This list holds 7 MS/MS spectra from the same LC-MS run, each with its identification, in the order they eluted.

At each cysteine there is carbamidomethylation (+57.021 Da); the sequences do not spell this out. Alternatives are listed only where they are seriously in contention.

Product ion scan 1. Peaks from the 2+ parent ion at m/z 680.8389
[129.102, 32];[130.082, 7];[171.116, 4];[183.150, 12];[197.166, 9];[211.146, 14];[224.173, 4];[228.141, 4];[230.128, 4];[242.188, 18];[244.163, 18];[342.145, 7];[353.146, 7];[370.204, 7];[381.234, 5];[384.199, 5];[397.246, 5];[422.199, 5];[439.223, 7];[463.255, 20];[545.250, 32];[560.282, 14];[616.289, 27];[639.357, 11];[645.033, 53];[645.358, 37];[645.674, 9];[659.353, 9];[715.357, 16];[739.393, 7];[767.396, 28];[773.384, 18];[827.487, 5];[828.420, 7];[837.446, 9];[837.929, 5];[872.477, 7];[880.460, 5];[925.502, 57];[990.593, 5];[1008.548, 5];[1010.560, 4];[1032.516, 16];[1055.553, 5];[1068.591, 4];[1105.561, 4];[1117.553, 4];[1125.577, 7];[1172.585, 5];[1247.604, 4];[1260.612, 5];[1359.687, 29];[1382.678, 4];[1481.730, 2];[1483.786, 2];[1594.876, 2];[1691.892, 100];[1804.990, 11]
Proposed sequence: LGGTCVNVGCVPK
ID confidence: 90%
Other contenders: nothing close
Calculated monoisotopic mass: 1359.6639 Da
Fragment matches: y2 at 244.163 | y5 at 560.282 | y6 at 659.353 | y7 at 773.384 | y8 at 872.477 | y9 at 1032.516 | y12 at 1247.604 | b2 at 171.116 | y1-H2O at 129.102 | y11-H2O at 1172.585

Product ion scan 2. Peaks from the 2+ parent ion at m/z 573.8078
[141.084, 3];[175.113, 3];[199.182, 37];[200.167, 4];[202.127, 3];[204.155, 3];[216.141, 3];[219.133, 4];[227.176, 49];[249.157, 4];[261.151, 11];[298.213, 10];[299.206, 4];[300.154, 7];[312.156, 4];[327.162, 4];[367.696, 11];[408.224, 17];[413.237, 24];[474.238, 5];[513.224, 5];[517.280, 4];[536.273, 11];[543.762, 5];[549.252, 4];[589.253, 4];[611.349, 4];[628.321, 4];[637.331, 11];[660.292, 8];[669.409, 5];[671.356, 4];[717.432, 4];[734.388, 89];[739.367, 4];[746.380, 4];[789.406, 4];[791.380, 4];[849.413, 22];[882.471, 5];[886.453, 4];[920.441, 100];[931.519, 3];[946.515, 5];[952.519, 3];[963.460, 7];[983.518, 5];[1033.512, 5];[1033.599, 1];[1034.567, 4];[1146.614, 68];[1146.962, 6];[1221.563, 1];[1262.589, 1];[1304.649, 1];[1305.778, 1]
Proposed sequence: LIATASADGTAR
ID confidence: 85%
Other contenders: nothing close
Calculated monoisotopic mass: 1145.6041 Da
Fragment matches: y9 at 849.413 | y10 at 920.441 | y11 at 1033.512 | b2 at 227.176 | b3 at 298.213 | y7-NH3 at 660.292 | a2 at 199.182 | precursor at 1146.614

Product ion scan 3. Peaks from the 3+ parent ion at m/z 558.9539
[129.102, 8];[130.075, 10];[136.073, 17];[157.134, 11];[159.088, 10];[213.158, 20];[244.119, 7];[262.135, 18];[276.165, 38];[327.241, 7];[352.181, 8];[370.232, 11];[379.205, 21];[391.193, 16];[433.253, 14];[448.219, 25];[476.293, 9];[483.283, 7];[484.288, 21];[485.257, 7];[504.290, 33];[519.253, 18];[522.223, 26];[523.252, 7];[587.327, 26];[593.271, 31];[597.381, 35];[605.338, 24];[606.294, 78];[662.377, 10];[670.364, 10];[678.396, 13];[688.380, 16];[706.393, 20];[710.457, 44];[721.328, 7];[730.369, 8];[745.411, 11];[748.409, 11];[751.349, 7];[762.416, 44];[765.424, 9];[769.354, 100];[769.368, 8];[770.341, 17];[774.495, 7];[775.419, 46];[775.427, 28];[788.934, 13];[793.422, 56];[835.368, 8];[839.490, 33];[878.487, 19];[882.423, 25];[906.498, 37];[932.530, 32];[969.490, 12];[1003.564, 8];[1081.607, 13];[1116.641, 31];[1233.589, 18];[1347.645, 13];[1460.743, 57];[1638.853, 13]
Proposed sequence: RLYATTSLYSAWDK
ID confidence: 99%
Other contenders: nothing close
Calculated monoisotopic mass: 1673.8413 Da
Fragment matches: y2 at 262.135 | y3 at 448.219 | y4 at 519.253 | y5 at 606.294 | y6 at 769.354 | y7 at 882.423 | b3 at 433.253 | b4 at 504.290 | b5 at 605.338 | b6 at 706.393 | b7 at 793.422 | b8 at 906.498 | y1-H2O at 129.102 | y6-H2O at 751.349 | b5-H2O at 587.327 | b6-H2O at 688.380 | b7-H2O at 775.419 | a4 at 476.293 | a7 at 765.424 | imm Y at 136.073

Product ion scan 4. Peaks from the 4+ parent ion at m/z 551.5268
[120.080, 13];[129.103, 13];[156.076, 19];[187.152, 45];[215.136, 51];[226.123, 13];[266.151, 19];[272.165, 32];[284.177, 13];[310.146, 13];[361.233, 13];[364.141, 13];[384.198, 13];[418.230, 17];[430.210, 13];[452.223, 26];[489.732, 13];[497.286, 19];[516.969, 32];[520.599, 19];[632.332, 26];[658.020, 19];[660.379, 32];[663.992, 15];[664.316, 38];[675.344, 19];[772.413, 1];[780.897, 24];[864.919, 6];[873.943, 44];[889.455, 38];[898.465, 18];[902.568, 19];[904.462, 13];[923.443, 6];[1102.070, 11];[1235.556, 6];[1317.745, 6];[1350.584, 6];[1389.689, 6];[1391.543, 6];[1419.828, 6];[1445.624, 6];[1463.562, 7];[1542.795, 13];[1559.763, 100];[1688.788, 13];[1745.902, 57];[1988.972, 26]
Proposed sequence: TLGSVGEPINHEAWEWLHK
ID confidence: 90%
Other contenders: nothing close
Calculated monoisotopic mass: 2202.0858 Da
Fragment matches: y2 at 284.177 | y6 at 898.465 | y12 at 1559.763 | y12+++ at 520.599 | y13 at 1688.788 | y17 at 1988.972 | b2 at 215.136 | b3 at 272.165 | y1-H2O at 129.103 | y14-NH3++ at 864.919

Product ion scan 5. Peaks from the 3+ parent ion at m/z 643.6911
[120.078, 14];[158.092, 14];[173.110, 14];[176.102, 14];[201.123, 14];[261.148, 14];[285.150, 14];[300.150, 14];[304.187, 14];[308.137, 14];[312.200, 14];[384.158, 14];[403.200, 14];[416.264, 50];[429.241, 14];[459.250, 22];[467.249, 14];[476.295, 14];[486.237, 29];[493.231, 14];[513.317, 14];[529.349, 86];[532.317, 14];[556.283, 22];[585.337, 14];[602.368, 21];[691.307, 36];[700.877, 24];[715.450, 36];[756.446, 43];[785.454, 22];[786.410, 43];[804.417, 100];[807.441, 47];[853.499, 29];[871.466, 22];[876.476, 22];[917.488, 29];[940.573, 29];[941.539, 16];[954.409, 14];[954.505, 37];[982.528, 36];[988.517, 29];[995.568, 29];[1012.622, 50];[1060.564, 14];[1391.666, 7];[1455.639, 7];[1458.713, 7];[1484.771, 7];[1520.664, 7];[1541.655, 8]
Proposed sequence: TRNTMSLLAANNLLAGLR
ID confidence: 90%
Other contenders: nothing close
Calculated monoisotopic mass: 1928.0626 Da
Fragment matches: y4 at 416.264 | y5 at 529.349 | y9 at 941.539 | b6 at 691.307 | b7 at 804.417 | b8 at 917.488 | b8++ at 459.250 | b9 at 988.517 | b13++ at 700.877 | y1-NH3 at 158.092 | y8-NH3 at 853.499 | y10-NH3 at 995.568 | b7-H2O at 786.410

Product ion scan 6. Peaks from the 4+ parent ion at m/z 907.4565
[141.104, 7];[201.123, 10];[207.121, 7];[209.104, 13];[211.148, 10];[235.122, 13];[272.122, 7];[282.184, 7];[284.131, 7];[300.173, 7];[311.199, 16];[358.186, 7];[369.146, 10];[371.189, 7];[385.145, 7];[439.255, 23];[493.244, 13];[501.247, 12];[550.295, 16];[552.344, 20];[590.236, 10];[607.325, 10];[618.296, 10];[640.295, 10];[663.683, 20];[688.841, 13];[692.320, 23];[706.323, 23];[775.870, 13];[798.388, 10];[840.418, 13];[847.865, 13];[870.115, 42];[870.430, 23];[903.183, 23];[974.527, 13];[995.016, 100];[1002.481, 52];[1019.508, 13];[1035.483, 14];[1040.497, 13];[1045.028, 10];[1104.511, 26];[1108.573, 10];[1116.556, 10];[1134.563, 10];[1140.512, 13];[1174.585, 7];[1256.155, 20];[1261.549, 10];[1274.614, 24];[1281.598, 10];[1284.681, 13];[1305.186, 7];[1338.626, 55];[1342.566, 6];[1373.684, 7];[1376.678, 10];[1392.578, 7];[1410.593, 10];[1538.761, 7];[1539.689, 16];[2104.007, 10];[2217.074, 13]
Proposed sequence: QCIVAHPVNPPYYVPLVELVPHPETAPATM(+15.99)DR
ID confidence: 90%
Other contenders: nothing close
Calculated monoisotopic mass: 3625.8061 Da
Fragment matches: y6 at 706.323 | y10 at 1104.511 | y12 at 1338.626 | y14++ at 775.870 | y15++ at 840.418 | y18++ at 995.016 | y18+++ at 663.683 | y22++ at 1256.155 | y23+++ at 870.115 | b4 at 501.247 | b9 at 1019.508 | b10 at 1116.556 | b11++ at 607.325 | b12 at 1376.678 | b12++ at 688.841 | b17++ at 974.527 | y12-CH4SO at 1274.614 | y13-CH4SO at 1373.684 | b6-NH3 at 692.320 | b9-NH3 at 1002.481 | int(AH) at 209.104 | int(PL) at 211.148 | int(HP) at 235.122 | int(PLVE) at 439.255 | int(PLVEL) at 552.344

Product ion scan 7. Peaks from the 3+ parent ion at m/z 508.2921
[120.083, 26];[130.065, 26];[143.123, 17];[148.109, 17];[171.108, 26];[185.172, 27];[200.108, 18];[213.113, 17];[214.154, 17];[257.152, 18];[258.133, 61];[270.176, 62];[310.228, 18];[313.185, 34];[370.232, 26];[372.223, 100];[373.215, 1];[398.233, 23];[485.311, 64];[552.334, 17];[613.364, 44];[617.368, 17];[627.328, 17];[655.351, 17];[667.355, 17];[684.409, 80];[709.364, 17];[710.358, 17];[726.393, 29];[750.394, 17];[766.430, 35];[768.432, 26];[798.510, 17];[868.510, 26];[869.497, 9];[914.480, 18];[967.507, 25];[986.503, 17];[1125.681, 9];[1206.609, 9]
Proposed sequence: VNAIAWALAQIPQK
ID confidence: 98%
Other contenders: nothing close
Calculated monoisotopic mass: 1521.8667 Da
Fragment matches: y3 at 372.223 | y4 at 485.311 | y5 at 613.364 | y6 at 684.409 | y8 at 868.510 | b4 at 398.233 | b6 at 655.351 | b7 at 726.393 | b7-NH3 at 709.364 | int(LAQ) at 313.185

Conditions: The proteins underwent trypsin digestion.